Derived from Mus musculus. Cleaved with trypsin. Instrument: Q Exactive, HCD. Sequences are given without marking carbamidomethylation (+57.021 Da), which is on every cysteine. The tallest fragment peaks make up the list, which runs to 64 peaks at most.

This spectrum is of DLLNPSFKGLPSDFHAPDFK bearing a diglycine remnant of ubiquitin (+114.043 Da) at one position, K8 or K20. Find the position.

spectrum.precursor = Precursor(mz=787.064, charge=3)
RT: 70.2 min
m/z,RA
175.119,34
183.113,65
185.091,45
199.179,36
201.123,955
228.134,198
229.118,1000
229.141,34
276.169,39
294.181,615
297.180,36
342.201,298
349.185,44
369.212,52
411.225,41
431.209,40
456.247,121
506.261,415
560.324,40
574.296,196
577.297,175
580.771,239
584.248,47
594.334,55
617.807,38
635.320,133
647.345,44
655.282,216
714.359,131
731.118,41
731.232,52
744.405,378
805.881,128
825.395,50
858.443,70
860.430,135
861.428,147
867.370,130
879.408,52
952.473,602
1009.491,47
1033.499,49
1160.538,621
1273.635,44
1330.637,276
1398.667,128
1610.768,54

Fits K8, not K20: y2 at 294.181, y4 at 506.261 and y10 at 1160.538. The site is K8, that is, DLLNPSFK[GG]GLPSDFHAPDFK.

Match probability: 99%
Matched peaks:
185.091,internal-PS
201.123,a2
228.134,internal-LN
229.118,b2
276.169,y2-H2O
294.181,y2
342.201,b3
456.247,b4
506.261,y4
560.324,internal-FK[GG]GL
574.296,internal-PSFK[GG]
577.297,y5
580.771,y10^2
584.248,internal-PSDFH
655.282,internal-PSDFHA
714.359,y6
744.405,internal-PSFK[GG]GL
860.430,y14^2
861.428,y7
952.473,y16^2
1009.491,y17^2
1033.499,b18^2
1160.538,y10
1273.635,y11
1330.637,y12